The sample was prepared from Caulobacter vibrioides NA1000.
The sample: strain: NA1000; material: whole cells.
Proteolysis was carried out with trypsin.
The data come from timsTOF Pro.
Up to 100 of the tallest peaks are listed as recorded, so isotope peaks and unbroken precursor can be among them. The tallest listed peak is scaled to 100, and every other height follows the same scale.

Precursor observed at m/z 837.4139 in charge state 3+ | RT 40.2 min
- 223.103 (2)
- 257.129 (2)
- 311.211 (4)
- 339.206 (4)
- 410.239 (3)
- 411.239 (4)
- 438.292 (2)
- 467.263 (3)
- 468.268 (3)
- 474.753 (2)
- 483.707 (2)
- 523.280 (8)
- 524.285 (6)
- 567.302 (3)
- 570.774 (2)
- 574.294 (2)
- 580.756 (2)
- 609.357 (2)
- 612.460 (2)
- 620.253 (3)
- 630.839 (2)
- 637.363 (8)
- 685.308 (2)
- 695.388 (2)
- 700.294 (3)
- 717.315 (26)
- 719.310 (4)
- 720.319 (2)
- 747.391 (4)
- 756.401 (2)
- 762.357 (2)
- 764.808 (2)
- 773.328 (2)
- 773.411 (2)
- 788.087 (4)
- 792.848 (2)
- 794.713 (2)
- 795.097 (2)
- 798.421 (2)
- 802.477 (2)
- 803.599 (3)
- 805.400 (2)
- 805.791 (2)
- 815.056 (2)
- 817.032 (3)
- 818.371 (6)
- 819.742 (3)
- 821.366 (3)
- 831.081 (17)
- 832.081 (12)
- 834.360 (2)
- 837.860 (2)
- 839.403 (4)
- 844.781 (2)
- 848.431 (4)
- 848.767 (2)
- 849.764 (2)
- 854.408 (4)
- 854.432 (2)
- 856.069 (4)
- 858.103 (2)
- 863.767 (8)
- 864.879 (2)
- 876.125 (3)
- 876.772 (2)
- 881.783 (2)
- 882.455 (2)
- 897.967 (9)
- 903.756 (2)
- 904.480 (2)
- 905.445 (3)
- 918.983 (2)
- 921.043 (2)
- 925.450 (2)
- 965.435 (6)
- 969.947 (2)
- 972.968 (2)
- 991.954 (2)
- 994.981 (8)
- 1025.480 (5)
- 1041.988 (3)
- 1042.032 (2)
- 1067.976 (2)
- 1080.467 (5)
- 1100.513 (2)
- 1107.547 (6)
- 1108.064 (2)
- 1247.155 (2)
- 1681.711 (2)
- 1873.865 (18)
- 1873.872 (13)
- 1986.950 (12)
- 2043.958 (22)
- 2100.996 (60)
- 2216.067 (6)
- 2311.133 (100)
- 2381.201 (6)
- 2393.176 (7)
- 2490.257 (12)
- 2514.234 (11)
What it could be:
#1 AGAPIGGIGTQSHLGLDFTPPGMC(cam)R 99%
Modified residues: carbamidomethylation on C24
Elemental formula: C108H172N32O33S2
Calculated monoisotopic mass: 2509.2206 Da
Mass error: -0.3 ppm
Bond coverage: 13 of 24
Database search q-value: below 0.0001
Species: Caulobacter vibrioides
Precursor neutral mass: 2509.220 Da
Ions assigned: y5 (620.253); y6 (717.315); y7 (818.371); y8 (965.435); y9 (1080.467); y17 (1873.872); y18 (1986.950); y19 (2043.958); y20 (2100.996); y21++ (1107.547); y22 (2311.133); b5 (410.239); b6 (467.263); b8 (637.363); b13++ (574.294); b14++ (630.839); b17++ (773.411); y6-NH3 (700.294); y20-H2O++ (1041.988)